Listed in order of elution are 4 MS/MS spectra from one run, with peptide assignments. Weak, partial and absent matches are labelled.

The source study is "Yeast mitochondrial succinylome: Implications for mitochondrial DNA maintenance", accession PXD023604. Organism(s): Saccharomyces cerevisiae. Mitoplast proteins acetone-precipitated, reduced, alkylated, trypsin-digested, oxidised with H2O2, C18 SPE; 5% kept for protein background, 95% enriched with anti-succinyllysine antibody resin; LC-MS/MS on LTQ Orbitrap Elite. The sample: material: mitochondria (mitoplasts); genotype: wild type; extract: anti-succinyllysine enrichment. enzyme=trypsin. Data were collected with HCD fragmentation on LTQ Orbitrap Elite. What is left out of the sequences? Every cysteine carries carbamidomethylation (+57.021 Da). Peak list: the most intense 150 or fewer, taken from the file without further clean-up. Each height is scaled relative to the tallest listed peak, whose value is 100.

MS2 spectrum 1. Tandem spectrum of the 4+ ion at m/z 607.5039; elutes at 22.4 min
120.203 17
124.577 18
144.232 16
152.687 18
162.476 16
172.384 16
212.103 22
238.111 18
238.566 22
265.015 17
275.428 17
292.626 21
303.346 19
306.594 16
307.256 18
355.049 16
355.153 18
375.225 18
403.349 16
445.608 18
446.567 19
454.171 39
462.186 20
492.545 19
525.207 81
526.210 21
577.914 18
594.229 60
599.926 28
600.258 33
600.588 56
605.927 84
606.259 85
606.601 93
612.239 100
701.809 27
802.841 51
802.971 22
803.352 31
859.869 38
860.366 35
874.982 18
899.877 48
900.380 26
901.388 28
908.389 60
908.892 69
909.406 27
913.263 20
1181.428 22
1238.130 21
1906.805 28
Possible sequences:
1) HDSNASPNSDSEDGHHHNNKK(succ) [favoured]
2) HDSNASPNSDSEDGHHHNNK(succ)K [outside chance]
The site of the modification is ambiguous.
Ions assigned for the first candidate:
375.225: y2
701.809: y11++
802.841: y13++
859.869: y14++
908.389: y15++
454.171: b4
525.207: b5
612.239: b6
355.153: b7++
899.877: y15-NH3++
594.229: b6-H2O
212.103: int(PN)
526.210: b5 isotope
860.366: y14++ isotope
900.380: y15-NH3++ isotope
908.892: y15++ isotope

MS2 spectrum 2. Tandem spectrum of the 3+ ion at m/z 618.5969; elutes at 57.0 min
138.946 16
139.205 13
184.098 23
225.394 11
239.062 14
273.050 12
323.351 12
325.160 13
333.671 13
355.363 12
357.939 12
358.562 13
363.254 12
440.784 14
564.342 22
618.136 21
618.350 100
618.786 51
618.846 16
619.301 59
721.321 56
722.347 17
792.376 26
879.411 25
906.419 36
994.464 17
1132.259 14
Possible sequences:
1) NAM(ox)DNASK(succ)NAGDM(ox)INR [uncertain]
Ions assigned:
721.321: y6
792.376: y7
906.419: y8

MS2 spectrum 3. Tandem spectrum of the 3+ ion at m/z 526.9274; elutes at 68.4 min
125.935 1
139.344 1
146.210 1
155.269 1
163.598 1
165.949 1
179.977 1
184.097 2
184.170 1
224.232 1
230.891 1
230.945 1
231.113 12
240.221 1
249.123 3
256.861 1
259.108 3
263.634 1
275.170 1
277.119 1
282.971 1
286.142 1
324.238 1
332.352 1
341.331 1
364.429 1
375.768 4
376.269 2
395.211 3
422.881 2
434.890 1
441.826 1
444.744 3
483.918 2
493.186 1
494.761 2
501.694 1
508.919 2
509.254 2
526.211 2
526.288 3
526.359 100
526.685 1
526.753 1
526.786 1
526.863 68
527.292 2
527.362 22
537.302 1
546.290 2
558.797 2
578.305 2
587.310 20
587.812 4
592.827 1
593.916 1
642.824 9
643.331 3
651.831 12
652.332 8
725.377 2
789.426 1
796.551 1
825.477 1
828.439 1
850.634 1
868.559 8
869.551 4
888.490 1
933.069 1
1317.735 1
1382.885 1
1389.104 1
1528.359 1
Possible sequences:
1) EFEGK(succ)VDKAEAQK [secure]
Formula: C68H107N17O26 | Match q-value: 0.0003 | Order not shown by the fragments: D7-K8, A9-A11, Q12-K13
Ions assigned:
275.170: y2
546.290: y5
789.426: y7
395.211: y7++
888.490: y8
444.744: y8++
558.797: y9++
587.310: y10++
651.831: y11++
434.890: y11+++
725.377: y12++
277.119: b2
578.305: y10-H2O++
642.824: y11-H2O++
259.108: b2-H2O
249.123: a2
286.142: int(GK(succ))
587.812: y10++ isotope
643.331: y11-H2O++ isotope
652.332: y11++ isotope

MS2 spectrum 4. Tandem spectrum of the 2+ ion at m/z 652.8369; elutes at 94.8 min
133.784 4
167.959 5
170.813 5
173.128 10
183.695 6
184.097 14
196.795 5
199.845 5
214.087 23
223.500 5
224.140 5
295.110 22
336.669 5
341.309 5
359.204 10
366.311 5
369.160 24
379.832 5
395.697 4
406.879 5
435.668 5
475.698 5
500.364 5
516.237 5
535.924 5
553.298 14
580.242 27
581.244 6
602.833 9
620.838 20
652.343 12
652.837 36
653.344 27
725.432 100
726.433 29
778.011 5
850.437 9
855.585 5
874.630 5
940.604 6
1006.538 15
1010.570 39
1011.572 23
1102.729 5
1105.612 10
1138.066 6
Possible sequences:
1) FM(ox)GK(succ)PGVLSPR [probable]
Formula: C58H93N15O17S | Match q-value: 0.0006 | Order not shown by the fragments: F1-M2, G3-K4, P5-L8, S9-R11
Ions assigned:
359.204: y3
725.432: y7
1010.570: y9
295.110: b2
580.242: b4
620.838: p-CH4SO++
652.837: p++
581.244: b4 isotope
653.344: p++ isotope
726.433: y7 isotope
1011.572: y9 isotope